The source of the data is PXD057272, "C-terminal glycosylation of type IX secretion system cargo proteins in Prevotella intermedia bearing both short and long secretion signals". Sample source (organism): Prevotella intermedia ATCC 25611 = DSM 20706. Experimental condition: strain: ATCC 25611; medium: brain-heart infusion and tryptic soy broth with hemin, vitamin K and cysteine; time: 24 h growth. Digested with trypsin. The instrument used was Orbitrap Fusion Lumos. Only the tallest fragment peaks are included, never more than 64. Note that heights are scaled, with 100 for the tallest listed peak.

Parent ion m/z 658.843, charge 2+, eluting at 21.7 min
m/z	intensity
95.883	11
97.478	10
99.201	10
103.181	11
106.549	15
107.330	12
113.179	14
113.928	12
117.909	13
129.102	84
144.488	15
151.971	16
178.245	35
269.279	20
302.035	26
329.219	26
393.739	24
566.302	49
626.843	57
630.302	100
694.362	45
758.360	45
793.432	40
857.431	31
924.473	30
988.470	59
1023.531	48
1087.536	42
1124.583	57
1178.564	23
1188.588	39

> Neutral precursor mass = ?
By the relation M = (m/z − 1.00728) × 2, M is 1315.671 Da.

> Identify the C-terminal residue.
Arginine, symbol R.

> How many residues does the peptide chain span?
The peptide has 11 residues.

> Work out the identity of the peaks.
329.219 is b3; 566.302 is y5-CH4SO; 626.843 is precursor-CH4SO++; 630.302 is y5; 694.362 is y6-CH4SO; 758.360 is y6; 793.432 is y7-CH4SO; 857.431 is y7; 924.473 is y8-CH4SO; 988.470 is y8; 1087.536 is y9; 1124.583 is y10-CH4SO; 1188.588 is y10

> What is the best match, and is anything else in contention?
{"KTVMVQPNM(ox)PR": "99%"}

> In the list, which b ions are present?
b3.

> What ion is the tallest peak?
The annotation at m/z 630.302 is y5, which stands for the last 5 residues (PNMPR), charge 1+.